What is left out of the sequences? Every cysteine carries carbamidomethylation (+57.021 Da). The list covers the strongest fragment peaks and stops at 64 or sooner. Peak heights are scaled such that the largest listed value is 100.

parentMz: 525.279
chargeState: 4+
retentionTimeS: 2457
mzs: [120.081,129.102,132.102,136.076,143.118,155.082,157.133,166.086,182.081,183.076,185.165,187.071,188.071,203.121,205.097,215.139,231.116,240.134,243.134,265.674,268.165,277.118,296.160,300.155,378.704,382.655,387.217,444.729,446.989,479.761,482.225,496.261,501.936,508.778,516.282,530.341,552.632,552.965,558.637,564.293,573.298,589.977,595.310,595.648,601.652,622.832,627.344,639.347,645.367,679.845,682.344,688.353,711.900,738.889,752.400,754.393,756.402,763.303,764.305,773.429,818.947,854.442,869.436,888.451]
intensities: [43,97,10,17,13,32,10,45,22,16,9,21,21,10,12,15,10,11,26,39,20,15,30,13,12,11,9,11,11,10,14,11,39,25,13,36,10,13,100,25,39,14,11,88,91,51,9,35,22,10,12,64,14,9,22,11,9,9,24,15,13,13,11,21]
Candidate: (pyro)-QALEGLKMVEKDQDGGRKL - 99%
Theoretical neutral mass: 2097.0888 Da | Matched intensity: 61% | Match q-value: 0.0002 | Source protein: Small ribosomal subunit protein eS19 (RPS19, P39019) | Taxon: Homo sapiens | Measured neutral mass: 2097.087 Da
Ion assignments: 558.637 is y15 3+, 601.652 is y16 3+, 688.353 is y12 2+, 622.832 is y11 2+, 265.674 is y5 2+, 573.298 is y10 2+, 501.936 is y13 3+, 530.341 is y5, 639.347 is y17 3+, 155.082 is a2, 296.160 is b3, 243.134 is int LE, 508.778 is y9 2+, 564.293 is y10-H2O 2+, 752.400 is y13 2+, 645.367 is y6, 888.451 is y8, 187.071 is int EG, 268.165 is a3, 183.076 is b2, 773.429 is y7, 215.139 is int LE-CO, 482.225 is b5, 300.155 is int LEG, 854.442 is b8, 378.704 is y7-NH3 2+, 595.310 is b6, 444.729 is y8 2+, 203.121 is int MV-CO, 231.116 is int MV, 479.761 is y17 4+, 132.102 is y1, 679.845 is y12-NH3 2+, 756.402 is y7-NH3, 387.217 is y7 2+

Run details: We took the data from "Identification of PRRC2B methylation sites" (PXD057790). Sampled organism(s): Homo sapiens. Conditions of this sample: strain: HEK 293T; extract: chymotrypsin digest. Protease: chymotrypsin. Spectra were recorded on Q Exactive using HCD fragmentation.